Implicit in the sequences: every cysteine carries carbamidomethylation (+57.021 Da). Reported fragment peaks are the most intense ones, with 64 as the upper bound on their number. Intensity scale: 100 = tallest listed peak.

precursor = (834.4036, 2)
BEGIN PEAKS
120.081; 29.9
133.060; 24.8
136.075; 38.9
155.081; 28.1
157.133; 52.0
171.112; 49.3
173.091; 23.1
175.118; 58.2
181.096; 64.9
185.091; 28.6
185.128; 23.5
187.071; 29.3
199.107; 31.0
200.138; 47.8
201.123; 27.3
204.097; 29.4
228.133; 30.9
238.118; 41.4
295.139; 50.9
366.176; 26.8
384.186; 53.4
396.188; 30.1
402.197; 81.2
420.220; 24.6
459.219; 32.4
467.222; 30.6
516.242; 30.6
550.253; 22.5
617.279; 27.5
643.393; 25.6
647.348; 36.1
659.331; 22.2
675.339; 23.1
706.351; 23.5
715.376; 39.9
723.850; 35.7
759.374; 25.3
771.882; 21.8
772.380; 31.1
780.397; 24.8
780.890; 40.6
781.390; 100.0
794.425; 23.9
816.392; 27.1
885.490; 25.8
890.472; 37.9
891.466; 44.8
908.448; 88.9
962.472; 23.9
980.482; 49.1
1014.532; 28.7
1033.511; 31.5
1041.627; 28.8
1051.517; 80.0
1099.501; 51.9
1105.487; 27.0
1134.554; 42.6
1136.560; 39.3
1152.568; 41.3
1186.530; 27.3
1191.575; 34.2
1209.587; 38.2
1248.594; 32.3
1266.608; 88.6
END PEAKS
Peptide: EAPVHLFDAATGGPTAN
How sure: 99%
Competing matches: none close
Chemical formula: C73H110N20O25
Calculated monoisotopic mass: 1666.7951 Da
Explained intensity: 38%
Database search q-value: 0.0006
Neutral mass: 1666.793 Da
Residues the ladder does not order: E1-H5, D8-A9, P14-T15
Peak labels: 133.060 -> y1+ | 204.097 -> y2+ | 402.197 -> y4+ | 459.219 -> y5+ | 516.242 -> y6+ | 617.279 -> y7+ | 1134.554 -> y12+ | 647.348 -> b6+ | 794.425 -> b7+ | 980.482 -> b9+ | 1051.517 -> b10+ | 1152.568 -> b11+ | 1209.587 -> b12+ | 1266.608 -> b13+ | 187.071 -> y2-NH3+ | 384.186 -> y4-H2O+ | 962.472 -> b9-H2O+ | 1033.511 -> b10-H2O+ | 1191.575 -> b12-H2O+ | 1248.594 -> b13-H2O+ | 723.850 -> b15-H2O++ | 173.091 -> a2+ | 120.081 -> imm F

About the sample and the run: Conditions of this sample: organism: Synechococcus; treatment: cyanophage infection. Digestion: trypsin. Run on Q Exactive, fragmented with HCD.